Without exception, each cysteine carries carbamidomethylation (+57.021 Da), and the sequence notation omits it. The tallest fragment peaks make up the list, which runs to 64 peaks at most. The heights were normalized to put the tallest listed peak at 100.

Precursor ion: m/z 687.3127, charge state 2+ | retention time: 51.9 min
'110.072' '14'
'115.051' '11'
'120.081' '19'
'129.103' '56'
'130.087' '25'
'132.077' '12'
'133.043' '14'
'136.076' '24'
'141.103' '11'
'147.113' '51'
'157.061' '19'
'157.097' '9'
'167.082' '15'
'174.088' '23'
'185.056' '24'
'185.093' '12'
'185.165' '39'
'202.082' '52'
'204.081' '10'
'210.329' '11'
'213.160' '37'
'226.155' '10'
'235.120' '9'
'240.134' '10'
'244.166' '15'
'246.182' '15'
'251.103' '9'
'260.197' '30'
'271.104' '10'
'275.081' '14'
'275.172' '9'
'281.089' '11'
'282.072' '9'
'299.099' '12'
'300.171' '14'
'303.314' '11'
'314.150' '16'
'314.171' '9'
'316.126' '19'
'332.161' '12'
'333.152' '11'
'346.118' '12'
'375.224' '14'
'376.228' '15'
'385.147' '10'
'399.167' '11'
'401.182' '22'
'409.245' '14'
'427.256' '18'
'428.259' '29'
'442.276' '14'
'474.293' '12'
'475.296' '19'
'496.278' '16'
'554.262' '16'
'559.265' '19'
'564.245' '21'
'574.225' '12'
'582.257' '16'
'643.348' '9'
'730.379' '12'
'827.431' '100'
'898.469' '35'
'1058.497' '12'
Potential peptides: {"NSNCAPSFSYVK": 0.99}
Modifications: only the fixed ones
Mass error: +2.0 ppm
From protein: Tyrosine-protein phosphatase non-receptor type 13 (Ptpn13, G5E8B1)
Position in protein: 159-170
Observed mass: 1372.611 Da
Stretches of unproven order: N1-S2
Fragment annotation:
147.113,y1
246.182,y2
409.245,y3
496.278,y4
643.348,y5
730.379,y6
827.431,y7
898.469,y8
1058.497,y9
202.082,b2
316.126,b3
129.103,y1-H2O
130.087,y1-NH3
185.056,b2-NH3
299.099,b3-NH3
174.088,a2
314.150,internal-PSF-H2O
332.161,internal-PSF
346.118,internal-NCA
582.257,internal-PSFSY
120.081,imm F
133.043,imm C(cam)
136.076,imm Y

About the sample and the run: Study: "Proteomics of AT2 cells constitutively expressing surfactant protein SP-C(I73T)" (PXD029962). The biological source of the sample is Mus musculus. Sample conditions: strain: C57BL/6J; material: isolated lung alveolar type 2 cells; genotype: Sftpc I73T knock-in (I73T/CreERT). Digestion of the proteins employed trypsin. The instrument was Q Exactive HF, and the fragmentation method was HCD.